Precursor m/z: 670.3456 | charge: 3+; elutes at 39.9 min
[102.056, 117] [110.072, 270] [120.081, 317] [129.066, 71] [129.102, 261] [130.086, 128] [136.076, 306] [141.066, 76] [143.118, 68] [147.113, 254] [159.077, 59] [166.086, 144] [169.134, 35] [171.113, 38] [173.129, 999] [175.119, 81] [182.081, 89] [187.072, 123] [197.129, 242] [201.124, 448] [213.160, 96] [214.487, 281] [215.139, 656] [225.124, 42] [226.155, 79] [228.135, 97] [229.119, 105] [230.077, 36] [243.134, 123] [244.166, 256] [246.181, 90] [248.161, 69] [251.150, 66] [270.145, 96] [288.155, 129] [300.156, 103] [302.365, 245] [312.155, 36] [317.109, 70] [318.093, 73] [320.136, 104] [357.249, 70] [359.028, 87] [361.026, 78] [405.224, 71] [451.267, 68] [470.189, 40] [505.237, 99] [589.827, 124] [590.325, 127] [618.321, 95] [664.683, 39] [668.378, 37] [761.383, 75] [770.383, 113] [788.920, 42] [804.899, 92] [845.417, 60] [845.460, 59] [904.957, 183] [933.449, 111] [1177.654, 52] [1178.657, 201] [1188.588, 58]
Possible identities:
1. SISLSLGYSHSIEYDLPK | fairly high, 90%
Formula: C91H141N21O30
Error: -0.2 ppm
Organism: Legionella pneumophila
Ions assigned:
| m/z | ion |
|---|---|
| 147.113 | y1+ |
| 244.166 | y2+ |
| 357.249 | y3+ |
| 1188.588 | y10+ |
| 761.383 | y13++ |
| 804.899 | y14++ |
| 904.957 | y16++ |
| 201.124 | b2+ |
| 288.155 | b3+ |
| 129.102 | y1-H2O+ |
| 130.086 | y1-NH3+ |
| 226.155 | y2-H2O+ |
| 270.145 | b3-H2O+ |
| 173.129 | a2+ |
| 102.056 | imm(E) |
| 110.072 | imm(H) |
| 136.076 | imm(Y) |

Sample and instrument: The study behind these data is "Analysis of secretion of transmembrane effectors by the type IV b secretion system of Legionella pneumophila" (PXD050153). The sample under study is from Legionella pneumophila. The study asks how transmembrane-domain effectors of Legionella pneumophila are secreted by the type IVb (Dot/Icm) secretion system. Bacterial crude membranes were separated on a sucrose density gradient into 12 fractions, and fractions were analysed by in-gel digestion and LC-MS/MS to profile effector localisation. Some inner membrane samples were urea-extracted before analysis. Digested with trypsin. The fragmentation method was HCD, and the measurements were made on Q Exactive.